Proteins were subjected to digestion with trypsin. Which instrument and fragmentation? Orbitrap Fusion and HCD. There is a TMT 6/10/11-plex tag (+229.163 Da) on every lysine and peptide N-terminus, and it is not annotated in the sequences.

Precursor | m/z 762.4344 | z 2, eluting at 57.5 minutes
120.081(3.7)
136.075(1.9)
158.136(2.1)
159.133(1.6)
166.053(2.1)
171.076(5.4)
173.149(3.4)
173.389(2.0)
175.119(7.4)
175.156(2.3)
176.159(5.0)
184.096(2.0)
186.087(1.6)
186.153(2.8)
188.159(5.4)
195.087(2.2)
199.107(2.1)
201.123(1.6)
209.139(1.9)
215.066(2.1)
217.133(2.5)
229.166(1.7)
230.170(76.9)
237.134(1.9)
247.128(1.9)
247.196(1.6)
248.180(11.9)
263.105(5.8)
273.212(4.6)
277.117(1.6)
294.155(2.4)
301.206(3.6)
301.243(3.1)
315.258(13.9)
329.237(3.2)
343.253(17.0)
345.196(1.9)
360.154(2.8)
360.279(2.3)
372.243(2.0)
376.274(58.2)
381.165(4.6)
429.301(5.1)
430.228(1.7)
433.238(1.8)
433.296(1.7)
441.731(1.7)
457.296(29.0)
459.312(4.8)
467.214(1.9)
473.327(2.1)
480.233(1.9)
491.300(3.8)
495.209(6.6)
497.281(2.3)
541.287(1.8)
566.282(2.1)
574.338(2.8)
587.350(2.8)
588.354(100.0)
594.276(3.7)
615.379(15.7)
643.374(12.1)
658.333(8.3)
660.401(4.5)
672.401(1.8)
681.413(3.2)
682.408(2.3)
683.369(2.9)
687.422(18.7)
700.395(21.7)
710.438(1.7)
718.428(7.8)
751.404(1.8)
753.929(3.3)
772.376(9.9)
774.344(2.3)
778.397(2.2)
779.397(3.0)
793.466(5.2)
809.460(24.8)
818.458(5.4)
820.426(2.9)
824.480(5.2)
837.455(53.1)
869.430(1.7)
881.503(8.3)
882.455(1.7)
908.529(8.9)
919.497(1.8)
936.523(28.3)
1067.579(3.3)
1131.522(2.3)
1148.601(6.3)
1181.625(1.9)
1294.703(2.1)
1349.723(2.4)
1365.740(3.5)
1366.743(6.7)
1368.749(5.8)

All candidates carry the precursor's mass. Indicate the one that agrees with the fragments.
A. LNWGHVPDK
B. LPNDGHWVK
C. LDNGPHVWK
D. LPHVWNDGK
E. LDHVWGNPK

Choice A, LNWGHVPDK.

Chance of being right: 0.90
Ions assigned: 195.087 = int GH, 209.139 = int HV-CO, 230.170 = whole tag, 237.134 = int HV, 294.155 = int GHV, 315.258 = a_1, 343.253 = b_1, 376.274 = y_1, 381.165 = int WGH, 429.301 = a_2, 457.296 = b_2, 480.233 = int WGHV, 491.300 = y_2, 495.209 = int NWGH, 588.354 = y_3, 615.379 = a_3, 643.374 = b_3, 672.401 = a_4, 683.369 = b_4-NH3, 687.422 = y_4, 700.395 = b_4, 753.929 = precursor-NH3²⁺, 809.460 = a_5, 820.426 = b_5-NH3, 824.480 = y_5, 837.455 = b_5, 881.503 = y_6, 908.529 = a_6, 919.497 = b_6-NH3, 936.523 = b_6, 1067.579 = y_7, 1148.601 = b_8, 1181.625 = y_8